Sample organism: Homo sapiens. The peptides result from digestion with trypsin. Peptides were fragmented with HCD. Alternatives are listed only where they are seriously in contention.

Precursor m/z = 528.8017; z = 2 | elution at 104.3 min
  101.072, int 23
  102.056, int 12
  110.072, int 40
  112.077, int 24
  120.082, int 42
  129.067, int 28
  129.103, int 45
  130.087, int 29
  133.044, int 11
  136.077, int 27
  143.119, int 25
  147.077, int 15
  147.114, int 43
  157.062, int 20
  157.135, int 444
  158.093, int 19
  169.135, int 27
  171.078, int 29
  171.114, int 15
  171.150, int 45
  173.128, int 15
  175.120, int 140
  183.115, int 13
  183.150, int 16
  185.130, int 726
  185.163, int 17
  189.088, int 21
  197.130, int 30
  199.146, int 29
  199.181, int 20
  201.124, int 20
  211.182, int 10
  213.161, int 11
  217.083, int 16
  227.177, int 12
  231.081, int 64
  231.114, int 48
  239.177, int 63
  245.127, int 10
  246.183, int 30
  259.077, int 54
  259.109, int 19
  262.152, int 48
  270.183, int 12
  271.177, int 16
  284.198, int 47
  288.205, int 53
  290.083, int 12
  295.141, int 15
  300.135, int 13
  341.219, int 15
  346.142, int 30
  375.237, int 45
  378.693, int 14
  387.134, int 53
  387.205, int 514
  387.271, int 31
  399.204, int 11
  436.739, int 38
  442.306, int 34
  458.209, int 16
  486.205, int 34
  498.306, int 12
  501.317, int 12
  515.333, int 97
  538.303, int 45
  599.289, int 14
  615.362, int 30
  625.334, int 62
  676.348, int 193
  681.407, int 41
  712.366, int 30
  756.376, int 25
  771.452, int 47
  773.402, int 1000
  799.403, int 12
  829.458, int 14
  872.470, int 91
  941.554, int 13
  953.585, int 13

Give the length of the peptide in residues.
Residues: 9.

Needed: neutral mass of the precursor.
Take the m/z, subtract 1.00728, multiply what remains by 2, and you get 1055.589 Da.

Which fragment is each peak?
175.120 = y1+ +R, 288.205 = y2+ +L, 387.271 = y3+ +V, 676.348 = y5+ +C(cam)Q(deam), 773.402 = y6+ +P, 387.205 = y6++, 872.470 = y7+ +V, 436.739 = y7++, 185.130 = b2+ +AL, 284.198 = b3+ +V, 158.093 = y1-NH3+, 271.177 = y2-NH3+, 498.306 = y4-H2O+, 756.376 = y6-NH3+, 378.693 = y6-NH3++, 157.135 = a2+, 169.135 = internal VP-CO, 197.130 = internal VP, 213.161 = internal LV, 290.083 = internal C(cam)Q(deam), 387.134 = internal PC(cam)Q(deam), 486.205 = internal VPC(cam)Q(deam), 599.289 = internal PC(cam)Q(deam)VL, 133.044 = imm C(cam)

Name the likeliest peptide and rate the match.
ALVPC(cam)Q(deam)VLR (high)